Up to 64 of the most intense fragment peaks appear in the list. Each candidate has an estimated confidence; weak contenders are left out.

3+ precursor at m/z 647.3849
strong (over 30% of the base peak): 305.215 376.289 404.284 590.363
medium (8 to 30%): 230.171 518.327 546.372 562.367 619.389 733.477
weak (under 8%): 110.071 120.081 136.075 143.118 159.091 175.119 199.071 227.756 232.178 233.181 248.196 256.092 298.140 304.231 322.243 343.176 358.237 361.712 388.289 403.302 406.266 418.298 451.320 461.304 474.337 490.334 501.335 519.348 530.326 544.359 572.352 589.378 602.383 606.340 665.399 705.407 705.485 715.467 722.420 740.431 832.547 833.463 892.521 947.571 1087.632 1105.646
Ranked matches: {"[TMTpro]-TLTIVDTGIGMT[Dehydrated]K[TMTpro]": "20%", "[TMTpro]-TLTLVDTGIGMT[Dehydrated]K[TMTpro]": "20%"}
The sequence fits with Ile and with Leu.
Labelled peaks (best match): 451.320: y1 | 665.399: y3 | 722.420: y4 | 361.712: y4(2+) | 892.521: y6 | 406.266: b1 | 519.348: b2 | 733.477: b4 | 832.547: b5 | 947.571: b6 | 1105.646: b8 | 501.335: b2-H2O | 602.383: b3-H2O | 715.467: b4-H2O | 1087.632: b8-H2O | 705.485: a4 | 305.215: intact tag

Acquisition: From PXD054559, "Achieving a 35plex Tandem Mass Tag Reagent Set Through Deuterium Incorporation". In terms of species, the sample is from Homo sapiens. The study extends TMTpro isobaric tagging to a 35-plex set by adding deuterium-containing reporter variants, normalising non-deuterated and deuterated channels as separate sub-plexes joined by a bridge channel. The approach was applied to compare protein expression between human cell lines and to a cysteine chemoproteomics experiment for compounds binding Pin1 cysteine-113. enzyme=trypsin. Fragmentation was done with HCD.